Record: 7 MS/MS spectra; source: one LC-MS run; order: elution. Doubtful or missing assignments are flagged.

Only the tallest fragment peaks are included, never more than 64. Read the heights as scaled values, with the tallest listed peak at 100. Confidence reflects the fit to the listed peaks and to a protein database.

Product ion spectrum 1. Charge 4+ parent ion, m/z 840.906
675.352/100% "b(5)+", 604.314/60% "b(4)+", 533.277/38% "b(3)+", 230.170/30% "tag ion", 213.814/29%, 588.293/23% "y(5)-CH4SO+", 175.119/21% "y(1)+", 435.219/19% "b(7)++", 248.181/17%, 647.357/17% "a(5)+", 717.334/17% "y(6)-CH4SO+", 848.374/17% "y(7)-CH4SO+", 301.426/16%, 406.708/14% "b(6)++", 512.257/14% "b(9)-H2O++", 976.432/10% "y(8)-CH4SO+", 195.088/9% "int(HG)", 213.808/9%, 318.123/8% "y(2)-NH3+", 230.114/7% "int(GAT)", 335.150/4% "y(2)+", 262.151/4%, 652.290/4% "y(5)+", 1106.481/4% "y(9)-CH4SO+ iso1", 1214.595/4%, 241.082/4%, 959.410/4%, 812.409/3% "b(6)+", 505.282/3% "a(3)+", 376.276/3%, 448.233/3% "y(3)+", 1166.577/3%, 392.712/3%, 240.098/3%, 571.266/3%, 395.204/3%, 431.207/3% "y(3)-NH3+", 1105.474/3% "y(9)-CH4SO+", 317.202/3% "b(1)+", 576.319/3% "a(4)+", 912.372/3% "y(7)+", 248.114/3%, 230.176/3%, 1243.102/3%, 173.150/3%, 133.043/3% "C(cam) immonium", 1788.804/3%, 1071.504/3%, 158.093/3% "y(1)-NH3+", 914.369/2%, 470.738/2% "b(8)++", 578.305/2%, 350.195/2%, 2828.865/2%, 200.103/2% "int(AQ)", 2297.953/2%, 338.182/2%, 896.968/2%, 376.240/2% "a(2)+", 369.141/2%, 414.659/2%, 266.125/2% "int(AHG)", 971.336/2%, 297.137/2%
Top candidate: [+229.1629]-SSEAAHGATLPTRGPELSAQEQMEGM[+15.9949]LC[+57.0215]R at M+1
Confidence: moderate
Could also be: [+229.1629]-SSEAAHGATLPTRGPELSAQEQM[+15.9949]EGMLC[+57.0215]R at M+1, very low
Positional isomers that this scan does not fully resolve.
Measured neutral mass: 3359.595 Da (M+1 peak)

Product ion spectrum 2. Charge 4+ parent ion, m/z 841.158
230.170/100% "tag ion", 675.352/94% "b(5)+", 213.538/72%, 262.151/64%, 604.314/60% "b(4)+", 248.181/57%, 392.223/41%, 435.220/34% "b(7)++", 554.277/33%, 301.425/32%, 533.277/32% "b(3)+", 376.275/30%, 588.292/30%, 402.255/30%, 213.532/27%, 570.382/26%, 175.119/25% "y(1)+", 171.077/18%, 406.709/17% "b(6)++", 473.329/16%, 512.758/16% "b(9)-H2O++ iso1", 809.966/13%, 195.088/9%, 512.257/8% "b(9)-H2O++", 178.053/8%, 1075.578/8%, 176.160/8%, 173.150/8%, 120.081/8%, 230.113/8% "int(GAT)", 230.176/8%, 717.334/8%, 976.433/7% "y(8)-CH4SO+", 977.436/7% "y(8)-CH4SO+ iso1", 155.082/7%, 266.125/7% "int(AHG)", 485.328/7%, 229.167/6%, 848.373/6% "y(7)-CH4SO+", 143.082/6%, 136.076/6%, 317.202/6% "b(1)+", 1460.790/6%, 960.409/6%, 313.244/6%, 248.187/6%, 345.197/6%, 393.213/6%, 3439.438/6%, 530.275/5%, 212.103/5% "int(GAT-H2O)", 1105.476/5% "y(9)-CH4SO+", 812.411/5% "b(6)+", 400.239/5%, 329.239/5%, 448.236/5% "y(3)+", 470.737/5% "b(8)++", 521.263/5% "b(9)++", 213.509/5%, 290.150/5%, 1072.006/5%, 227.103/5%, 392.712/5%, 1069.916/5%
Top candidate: [+229.1629]-SSEAAHGATLPTRGPELSAQEQM[+15.9949]EGMLC[+57.0215]R at M+2
Confidence: low
Could also be: [+229.1629]-SSEAAHGATLPTRGPELSAQEQMEGM[+15.9949]LC[+57.0215]R at M+2, very low; [+229.1629]-SSEAAHGATLP[+15.9949]TRGPELSAQEQMEGMLC[+57.0215]R at M+2, very low; [+229.1629]-SSEAAHGATLPTRGP[+15.9949]ELSAQEQMEGMLC[+57.0215]R at M+2, very low
Positional isomers that this scan does not fully resolve.
Measured neutral mass: 3360.603 Da (M+2 peak)

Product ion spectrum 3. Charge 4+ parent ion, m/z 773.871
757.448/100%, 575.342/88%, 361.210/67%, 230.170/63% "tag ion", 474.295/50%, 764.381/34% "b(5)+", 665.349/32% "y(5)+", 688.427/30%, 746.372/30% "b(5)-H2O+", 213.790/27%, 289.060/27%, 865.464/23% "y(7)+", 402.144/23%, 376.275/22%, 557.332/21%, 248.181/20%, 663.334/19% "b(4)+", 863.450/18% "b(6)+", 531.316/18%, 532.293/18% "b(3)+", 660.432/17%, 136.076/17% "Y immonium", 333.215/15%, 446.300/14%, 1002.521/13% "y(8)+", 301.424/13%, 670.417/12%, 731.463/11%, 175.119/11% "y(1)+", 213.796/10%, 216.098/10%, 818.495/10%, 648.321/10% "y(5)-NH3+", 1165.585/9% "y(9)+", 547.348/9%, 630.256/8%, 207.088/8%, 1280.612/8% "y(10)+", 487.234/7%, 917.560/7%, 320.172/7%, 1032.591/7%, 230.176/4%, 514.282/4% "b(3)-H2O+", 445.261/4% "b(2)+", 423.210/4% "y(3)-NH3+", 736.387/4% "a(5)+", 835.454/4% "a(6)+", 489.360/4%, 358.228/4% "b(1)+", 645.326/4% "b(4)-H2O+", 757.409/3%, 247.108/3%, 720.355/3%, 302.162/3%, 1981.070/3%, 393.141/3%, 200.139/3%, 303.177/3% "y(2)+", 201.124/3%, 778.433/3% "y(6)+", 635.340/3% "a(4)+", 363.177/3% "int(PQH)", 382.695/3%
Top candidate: [+229.1629]-QSSMTVVSQYDN[+0.9840]LEDYHSLPQHQR
Confidence: low
Could also be: [+229.1629]-QSSMTVVSQ[+0.9840]YDNLEDYHSLPQHQR, very low; [+229.1629]-QSSMTVVSQYDNLEDYHSLPQHQR at M+1, very low
A deamidated peptide is hard to tell from a heavier isotope of the unmodified one.
Measured neutral mass: 3091.455 Da

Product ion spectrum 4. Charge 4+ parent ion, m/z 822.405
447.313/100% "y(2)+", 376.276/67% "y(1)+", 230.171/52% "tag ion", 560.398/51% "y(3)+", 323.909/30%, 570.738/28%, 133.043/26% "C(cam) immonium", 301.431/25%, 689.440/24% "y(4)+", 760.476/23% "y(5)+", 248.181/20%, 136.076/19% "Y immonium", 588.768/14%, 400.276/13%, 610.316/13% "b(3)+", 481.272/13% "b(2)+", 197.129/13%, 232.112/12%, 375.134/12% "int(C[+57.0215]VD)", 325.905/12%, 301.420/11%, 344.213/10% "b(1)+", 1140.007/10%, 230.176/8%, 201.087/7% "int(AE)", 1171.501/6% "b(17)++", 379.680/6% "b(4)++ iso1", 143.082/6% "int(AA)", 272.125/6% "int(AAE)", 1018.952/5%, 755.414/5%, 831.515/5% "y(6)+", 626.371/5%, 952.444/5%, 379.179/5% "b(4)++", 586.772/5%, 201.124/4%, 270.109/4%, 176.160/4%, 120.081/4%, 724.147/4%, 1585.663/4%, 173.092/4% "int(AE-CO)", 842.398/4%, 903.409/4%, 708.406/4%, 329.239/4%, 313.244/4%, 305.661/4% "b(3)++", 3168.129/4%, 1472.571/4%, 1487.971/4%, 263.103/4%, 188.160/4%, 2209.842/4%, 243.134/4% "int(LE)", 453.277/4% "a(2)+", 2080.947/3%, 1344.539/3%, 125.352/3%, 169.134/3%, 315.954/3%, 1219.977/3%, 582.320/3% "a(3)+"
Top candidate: [+229.1629]-NHEM[+15.9949]LEGNERYEGYC[+57.0215]VDLAAEIAK[+229.1629] at M+1
Confidence: high
Could also be: nothing close
Modified residues: a TMT 6/10/11-plex tag on the N-terminus, oxidation on M4, carbamidomethylation on C15 and a TMT 6/10/11-plex tag on K24
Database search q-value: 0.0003
Measured neutral mass: 3285.591 Da (M+1 peak)
Residues whose order the peaks leave open: L5-D17

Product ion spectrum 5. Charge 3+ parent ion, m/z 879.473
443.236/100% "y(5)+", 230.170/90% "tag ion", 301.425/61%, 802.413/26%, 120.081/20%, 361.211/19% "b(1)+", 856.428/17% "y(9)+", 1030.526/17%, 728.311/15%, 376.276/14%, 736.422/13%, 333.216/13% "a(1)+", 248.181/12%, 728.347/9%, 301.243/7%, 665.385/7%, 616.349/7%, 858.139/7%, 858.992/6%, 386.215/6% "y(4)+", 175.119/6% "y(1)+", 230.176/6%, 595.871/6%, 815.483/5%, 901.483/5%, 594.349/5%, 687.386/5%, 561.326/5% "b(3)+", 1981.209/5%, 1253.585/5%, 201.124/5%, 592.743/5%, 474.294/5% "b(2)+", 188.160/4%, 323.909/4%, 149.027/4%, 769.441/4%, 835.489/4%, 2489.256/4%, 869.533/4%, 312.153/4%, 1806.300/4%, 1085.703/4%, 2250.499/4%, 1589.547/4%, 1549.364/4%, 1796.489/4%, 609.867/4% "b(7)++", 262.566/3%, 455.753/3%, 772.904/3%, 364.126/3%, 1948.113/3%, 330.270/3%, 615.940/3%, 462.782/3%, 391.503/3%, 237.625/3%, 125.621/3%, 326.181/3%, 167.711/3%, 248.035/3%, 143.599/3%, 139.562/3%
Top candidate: [+229.1629]-MLSVNK[+229.1629]SVSM[+15.9949]LDLQGDGPGGR at M+1
Confidence: high
Could also be: nothing close
Modified residues: a TMT 6/10/11-plex tag on the N-terminus, a TMT 6/10/11-plex tag on K6 and oxidation on M10
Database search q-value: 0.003
Measured neutral mass: 2635.397 Da (M+1 peak)
Residues whose order the peaks leave open: V4-S7, V8-D12, L13-D16, P18-G20

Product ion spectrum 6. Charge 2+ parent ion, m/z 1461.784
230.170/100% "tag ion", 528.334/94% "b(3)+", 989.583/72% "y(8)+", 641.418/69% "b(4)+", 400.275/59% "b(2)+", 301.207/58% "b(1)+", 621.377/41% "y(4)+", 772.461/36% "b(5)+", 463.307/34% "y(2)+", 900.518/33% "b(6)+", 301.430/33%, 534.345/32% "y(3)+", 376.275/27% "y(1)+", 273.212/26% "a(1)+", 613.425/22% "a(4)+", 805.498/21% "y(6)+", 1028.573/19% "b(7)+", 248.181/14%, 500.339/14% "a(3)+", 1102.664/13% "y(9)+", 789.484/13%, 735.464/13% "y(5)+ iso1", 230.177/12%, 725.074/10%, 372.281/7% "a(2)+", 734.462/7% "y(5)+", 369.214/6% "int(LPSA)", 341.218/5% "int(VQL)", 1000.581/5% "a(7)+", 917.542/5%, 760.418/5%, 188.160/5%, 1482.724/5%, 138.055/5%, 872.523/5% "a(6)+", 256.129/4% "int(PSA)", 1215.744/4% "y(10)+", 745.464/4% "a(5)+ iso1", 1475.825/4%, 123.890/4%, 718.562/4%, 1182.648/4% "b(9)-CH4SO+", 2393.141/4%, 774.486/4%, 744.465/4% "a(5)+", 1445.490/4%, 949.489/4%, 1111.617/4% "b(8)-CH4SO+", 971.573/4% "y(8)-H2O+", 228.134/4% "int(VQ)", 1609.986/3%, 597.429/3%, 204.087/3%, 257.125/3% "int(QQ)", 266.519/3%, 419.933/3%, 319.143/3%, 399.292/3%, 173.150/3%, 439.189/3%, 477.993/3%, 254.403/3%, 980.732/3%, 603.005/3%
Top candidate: [+229.1629]-AVQLMQQM[+15.9949]ANSN[+0.9840]GSILPSALSASK[+229.1629] at M+1
Confidence: moderate
Could also be: [+229.1629]-AVQLMQQM[+15.9949]ANSNGSILPSALSASK[+229.1629] at M+2, very low; [+229.1629]-AVQLMQQM[+15.9949]AN[+0.9840]SNGSILPSALSASK[+229.1629] at M+1, very low
A deamidated peptide is hard to tell from a heavier isotope of the unmodified one.
Measured neutral mass: 2921.553 Da (M+1 peak)

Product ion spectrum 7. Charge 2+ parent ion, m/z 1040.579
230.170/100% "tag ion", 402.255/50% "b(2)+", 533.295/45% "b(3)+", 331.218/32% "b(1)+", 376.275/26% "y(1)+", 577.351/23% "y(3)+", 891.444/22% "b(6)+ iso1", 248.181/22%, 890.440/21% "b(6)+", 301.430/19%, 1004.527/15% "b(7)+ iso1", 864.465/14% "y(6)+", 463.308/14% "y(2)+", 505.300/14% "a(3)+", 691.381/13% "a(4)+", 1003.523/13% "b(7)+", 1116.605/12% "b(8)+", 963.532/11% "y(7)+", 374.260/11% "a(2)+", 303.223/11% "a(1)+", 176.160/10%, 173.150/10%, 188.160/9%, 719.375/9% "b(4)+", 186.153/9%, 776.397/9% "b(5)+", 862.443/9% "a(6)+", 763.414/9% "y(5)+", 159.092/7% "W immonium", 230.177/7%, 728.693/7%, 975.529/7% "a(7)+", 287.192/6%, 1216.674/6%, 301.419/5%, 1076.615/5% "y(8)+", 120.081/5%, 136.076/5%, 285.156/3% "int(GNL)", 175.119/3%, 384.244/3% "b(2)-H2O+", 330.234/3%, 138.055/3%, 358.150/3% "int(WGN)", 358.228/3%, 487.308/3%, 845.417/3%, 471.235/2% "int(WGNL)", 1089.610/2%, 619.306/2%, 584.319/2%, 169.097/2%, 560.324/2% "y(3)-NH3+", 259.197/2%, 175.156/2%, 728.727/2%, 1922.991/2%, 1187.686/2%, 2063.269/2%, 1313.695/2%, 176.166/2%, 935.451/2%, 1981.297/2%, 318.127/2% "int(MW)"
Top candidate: [+229.1629]-TAMWGNLLVTADNSK[+229.1629] at M+1
Confidence: very high
Could also be: nothing close
Modified residues: a TMT 6/10/11-plex tag on the N-terminus and a TMT 6/10/11-plex tag on K15
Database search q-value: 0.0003
Measured neutral mass: 2079.143 Da (M+1 peak)
Residues whose order the peaks leave open: A11-D12

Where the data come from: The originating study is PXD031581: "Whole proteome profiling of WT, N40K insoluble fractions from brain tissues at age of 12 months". Sampled organism(s): Mus musculus. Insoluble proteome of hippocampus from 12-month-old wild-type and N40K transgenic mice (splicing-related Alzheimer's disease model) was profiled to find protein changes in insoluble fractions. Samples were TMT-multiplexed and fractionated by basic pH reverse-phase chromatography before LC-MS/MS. Conditions of this sample: run type: fraction series; material: hippocampus; time: 12 months of age; extract: RIPA-insoluble fraction (8 M urea, 2% SDS); tmt mix: wild type and N40K transgenic; fraction: 32. Cleavage enzyme: trypsin. The fragmentation method was HCD, and the measurements were made on Q Exactive HF.